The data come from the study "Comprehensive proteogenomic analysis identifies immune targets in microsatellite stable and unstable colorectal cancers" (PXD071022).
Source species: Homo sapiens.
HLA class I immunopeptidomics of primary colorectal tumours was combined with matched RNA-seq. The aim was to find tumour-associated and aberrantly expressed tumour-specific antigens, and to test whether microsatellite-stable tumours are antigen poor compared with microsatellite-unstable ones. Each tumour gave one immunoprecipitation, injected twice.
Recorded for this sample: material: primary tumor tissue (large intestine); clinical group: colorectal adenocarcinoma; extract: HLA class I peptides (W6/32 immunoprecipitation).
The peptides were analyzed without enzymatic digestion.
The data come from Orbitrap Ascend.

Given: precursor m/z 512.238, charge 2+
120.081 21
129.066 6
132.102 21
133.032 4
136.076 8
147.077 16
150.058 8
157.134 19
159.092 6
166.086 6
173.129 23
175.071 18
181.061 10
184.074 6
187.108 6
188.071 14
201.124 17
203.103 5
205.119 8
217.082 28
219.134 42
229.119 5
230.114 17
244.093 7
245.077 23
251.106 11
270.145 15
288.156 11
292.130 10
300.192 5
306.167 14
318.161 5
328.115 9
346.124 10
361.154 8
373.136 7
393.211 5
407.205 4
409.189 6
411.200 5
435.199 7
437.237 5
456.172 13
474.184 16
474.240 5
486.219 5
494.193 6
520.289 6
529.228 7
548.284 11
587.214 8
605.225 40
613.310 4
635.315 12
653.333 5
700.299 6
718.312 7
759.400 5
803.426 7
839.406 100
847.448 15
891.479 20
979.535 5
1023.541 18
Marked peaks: 132.102 y1 | 219.134 y2 | 306.167 y3 | 245.077 b2 | 346.124 b3 | 474.184 b4 | 605.225 b5 | 718.312 b6 | 201.124 y2-H2O | 288.156 y3-H2O | 328.115 b3-H2O | 456.172 b4-H2O | 587.214 b5-H2O | 700.299 b6-H2O | 217.082 a2 | 361.154 int(TQM) | 474.240 int(TQMI)
Best hit: DETQMISSL, probability 99%
Chemical formula: C41H70N10O18S
Monoisotopic mass: 1022.4590 Da
Protein: Epidermal growth factor receptor substrate 15-like 1 (EPS15L1, Q9UBC2)